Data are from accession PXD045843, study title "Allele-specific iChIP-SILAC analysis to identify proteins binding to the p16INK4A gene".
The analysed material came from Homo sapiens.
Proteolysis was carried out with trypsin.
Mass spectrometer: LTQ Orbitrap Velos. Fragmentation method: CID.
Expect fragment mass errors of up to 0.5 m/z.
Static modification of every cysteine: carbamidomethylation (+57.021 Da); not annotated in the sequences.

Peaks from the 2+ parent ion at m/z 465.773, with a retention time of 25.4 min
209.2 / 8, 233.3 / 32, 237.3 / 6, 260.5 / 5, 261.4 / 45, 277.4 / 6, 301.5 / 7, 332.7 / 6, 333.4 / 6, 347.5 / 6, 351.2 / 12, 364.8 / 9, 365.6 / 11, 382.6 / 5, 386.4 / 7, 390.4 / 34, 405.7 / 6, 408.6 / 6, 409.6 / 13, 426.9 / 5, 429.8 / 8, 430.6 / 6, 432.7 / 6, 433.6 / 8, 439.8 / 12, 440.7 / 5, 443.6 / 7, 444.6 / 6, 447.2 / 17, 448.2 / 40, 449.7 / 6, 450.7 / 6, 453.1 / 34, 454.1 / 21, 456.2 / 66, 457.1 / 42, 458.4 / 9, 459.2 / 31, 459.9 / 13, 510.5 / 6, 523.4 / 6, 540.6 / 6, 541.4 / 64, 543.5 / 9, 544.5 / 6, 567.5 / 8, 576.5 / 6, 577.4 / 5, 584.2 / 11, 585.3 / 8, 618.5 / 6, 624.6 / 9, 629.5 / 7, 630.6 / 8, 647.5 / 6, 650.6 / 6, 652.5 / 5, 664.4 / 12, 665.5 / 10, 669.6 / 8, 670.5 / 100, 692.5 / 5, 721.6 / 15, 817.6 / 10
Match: IFEPPPPK[Label:13C(6)], 99%
Mods: a heavy SILAC label on K8
Formula: C40[13C]6H69N9O11
Calculated monoisotopic mass: 929.5318 Da
Intensity explained: 35%
From protein: ATP-dependent RNA helicase DHX15 (DHX15, O43143)
Precursor neutral mass: 929.531 Da
Marked peaks:
209.2 / 8 <?>, 233.3 / 32 <a2>, 237.3 / 6 <?>, 260.5 / 5 <?>, 261.4 / 45 <b2>, 277.4 / 6 <?>, 301.5 / 7 <?>, 332.7 / 6 <?>, 333.4 / 6 <?>, 347.5 / 6 <y3>, 351.2 / 12 <?>, 364.8 / 9 <?>, 365.6 / 11 <?>, 382.6 / 5 <?>, 386.4 / 7 <?>, 390.4 / 34 <b3>, 405.7 / 6 <?>, 408.6 / 6 <?>, 409.6 / 13 <y7++>, 426.9 / 5 <?>, 429.8 / 8 <?>, 430.6 / 6 <?>, 432.7 / 6 <?>, 433.6 / 8 <?>, 439.8 / 12 <?>, 440.7 / 5 <?>, 443.6 / 7 <?>, 444.6 / 6 <?>, 447.2 / 17 <?>, 448.2 / 40 <?>, 449.7 / 6 <?>, 450.7 / 6 <?>, 453.1 / 34 <?>, 454.1 / 21 <?>, 456.2 / 66 <?>, 457.1 / 42 <?>, 458.4 / 9 <?>, 459.2 / 31 <?>, 459.9 / 13 <?>, 510.5 / 6 <?>, 523.4 / 6 <?>, 540.6 / 6 <?>, 541.4 / 64 <y5>, 543.5 / 9 <?>, 544.5 / 6 <?>, 567.5 / 8 <?>, 576.5 / 6 <?>, 577.4 / 5 <?>, 584.2 / 11 <b5>, 585.3 / 8 <?>, 618.5 / 6 <?>, 624.6 / 9 <?>, 629.5 / 7 <?>, 630.6 / 8 <?>, 647.5 / 6 <?>, 650.6 / 6 <?>, 652.5 / 5 <y6-H2O>, 664.4 / 12 <?>, 665.5 / 10 <?>, 669.6 / 8 <?>, 670.5 / 100 <y6>, 692.5 / 5 <?>, 721.6 / 15 <?>, 817.6 / 10 <y7>